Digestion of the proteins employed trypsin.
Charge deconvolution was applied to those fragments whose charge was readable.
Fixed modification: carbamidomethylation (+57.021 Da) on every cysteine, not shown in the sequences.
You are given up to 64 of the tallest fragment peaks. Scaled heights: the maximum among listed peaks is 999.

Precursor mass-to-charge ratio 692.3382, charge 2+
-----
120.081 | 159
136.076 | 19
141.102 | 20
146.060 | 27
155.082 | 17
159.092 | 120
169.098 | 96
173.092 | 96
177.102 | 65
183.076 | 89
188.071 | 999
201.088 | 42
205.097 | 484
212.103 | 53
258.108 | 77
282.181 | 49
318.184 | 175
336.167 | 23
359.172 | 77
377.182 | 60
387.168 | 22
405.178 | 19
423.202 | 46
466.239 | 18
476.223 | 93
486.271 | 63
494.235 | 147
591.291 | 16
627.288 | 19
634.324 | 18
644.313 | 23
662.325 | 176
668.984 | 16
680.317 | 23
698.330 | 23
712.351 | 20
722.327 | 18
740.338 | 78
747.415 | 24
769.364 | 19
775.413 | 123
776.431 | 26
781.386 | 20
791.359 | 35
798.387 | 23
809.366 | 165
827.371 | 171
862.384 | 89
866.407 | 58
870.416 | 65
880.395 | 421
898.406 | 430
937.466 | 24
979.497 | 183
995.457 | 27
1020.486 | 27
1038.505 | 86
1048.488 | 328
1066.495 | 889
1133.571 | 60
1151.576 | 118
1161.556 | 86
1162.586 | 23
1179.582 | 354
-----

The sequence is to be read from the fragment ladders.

At charge 2+, a precursor m/z of 692.3382 gives a neutral mass of 1382.662 Da.

Beginning at water plus a proton (19.018), read the y ions from the C-terminus:
y1 205.097: +186.079 = W
y2 318.184: +113.087 = L/I
y4 486.271: +168.087 = a gap (could be A + P, in either order)
y? 979.497: +493.226 = residues left unassigned
Taking the last y ion from MH+ leaves 404.17 = residues left unassigned

b ladder, starting at 1.007 for a proton, read from the N-terminus:
b2 201.088: +200.081 = a gap (could be A + E, in either order)
b3 258.108: +57.020 = G
b4 405.178: +147.070 = F
b? 740.338: +335.160 = residues left unassigned
b? 827.371: +87.033 = S
b? 898.406: +71.035 = A
b? 995.457: +97.051 = P
b? 1066.495: +71.038 = A
b? 1179.582: +113.087 = L/I
From the last b ion to the whole peptide (MH+, less water): 186.08 = W

The steps fix {200.081}GF{335.160}SAPALW, where a mass stands for residues that they leave open. L is written for L/I.

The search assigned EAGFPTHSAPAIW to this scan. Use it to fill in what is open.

200.081 Da is EA, whose residues add up to 200.080.
335.160 Da is PTH, whose residues add up to 335.159.
Calculated mass 1382.662 Da; observed 1382.662 Da.

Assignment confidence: 99%
Ions assigned: b11+ 1066.495; y1+ 205.097; b9+ 898.406; b9-H2O+ 880.395; b12+ 1179.582; b11-H2O+ 1048.488; y9+ 979.497; y2+ 318.184; b8+ 827.371; b8-H2O+ 809.366; F immonium 120.081; int(PTHSA) 494.235; W immonium 159.092; int(AP) 169.098; a2+ 173.092; b2-H2O+ 183.076; b12-H2O+ 1161.556; a11+ 1038.505; b7+ 740.338; b3+ 258.108; a9+ 870.416; y4+ 486.271; a4+ 377.182; int(PAI) 282.181; int(PTHS) 423.202; b2+ 201.088; b10+ 995.457; int(PTH) 336.167; b4-H2O+ 387.168; int(AP-CO) 141.102; b4+ 405.178; b7-H2O+ 722.327; int(PTHSAP) 591.291